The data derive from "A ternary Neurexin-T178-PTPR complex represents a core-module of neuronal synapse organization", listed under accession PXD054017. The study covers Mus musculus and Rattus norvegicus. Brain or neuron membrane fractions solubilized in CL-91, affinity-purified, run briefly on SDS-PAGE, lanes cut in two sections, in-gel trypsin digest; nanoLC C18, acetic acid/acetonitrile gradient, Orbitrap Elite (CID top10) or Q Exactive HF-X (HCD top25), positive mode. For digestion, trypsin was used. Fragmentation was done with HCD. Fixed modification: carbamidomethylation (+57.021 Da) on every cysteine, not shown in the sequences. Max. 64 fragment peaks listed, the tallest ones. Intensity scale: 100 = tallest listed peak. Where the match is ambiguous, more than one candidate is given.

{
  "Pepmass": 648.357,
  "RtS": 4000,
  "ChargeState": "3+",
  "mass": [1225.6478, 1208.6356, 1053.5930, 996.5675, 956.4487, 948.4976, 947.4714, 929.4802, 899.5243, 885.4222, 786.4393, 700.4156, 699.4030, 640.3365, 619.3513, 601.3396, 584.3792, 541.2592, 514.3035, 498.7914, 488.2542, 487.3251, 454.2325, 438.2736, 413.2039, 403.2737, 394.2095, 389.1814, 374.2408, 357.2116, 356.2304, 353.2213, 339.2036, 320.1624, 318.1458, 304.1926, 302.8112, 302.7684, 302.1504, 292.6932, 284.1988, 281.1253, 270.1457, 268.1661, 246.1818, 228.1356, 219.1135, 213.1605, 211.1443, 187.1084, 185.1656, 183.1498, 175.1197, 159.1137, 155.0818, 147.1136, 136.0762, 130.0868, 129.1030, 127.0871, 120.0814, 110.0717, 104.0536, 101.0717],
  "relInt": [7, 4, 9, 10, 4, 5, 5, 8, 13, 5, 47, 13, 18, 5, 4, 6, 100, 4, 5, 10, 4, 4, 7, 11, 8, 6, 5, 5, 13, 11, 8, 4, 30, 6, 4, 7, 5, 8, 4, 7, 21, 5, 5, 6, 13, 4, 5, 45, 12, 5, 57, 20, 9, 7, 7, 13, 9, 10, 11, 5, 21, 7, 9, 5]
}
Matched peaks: y1 at 147.11 | y2 at 246.18 | y3 at 374.24 | y4 at 487.33 | y5 at 584.38 | y5 2+ at 292.69 | y6 at 699.40 | y7 at 786.44 | y8 at 899.52 | y9 at 996.57 | y9 2+ at 498.79 | y10 at 1053.59 | y12 at 1225.65 | b2 at 213.16 | b3 at 284.20 | b6 at 619.35 | y1-H2O at 129.10 | y1-NH3 at 130.09 | y3-H2O at 356.23 | y3-NH3 at 357.21 | b5-H2O at 514.30 | b6-H2O at 601.34 | b10-H2O at 929.48 | a2 at 185.17 | int GP-CO at 127.09 | int GP at 155.08 | int SV-CO at 159.11 | int PL-CO at 183.15 | int SV at 187.11 | int PL at 211.14 | int AF at 219.11 | int QV at 228.14 | int GPL at 268.17 | int AFT-H2O at 302.15 | int AFT at 320.16 | int PIQ at 339.20 | int PLSD at 413.20 | int PIQV at 438.27 | int DPIQ at 454.23 | Q immonium at 101.07 | F immonium at 120.08
Putative peptide: VLAFTSVGDGPLSDPIQVK
Conf.: confident
Modifications: none | Theoretical neutral mass: 1942.0411 Da | Backbone bonds with an ion: 14 of 18 | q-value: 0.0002 | Order taken from the database: V1-L2, F4-S6, G8-D9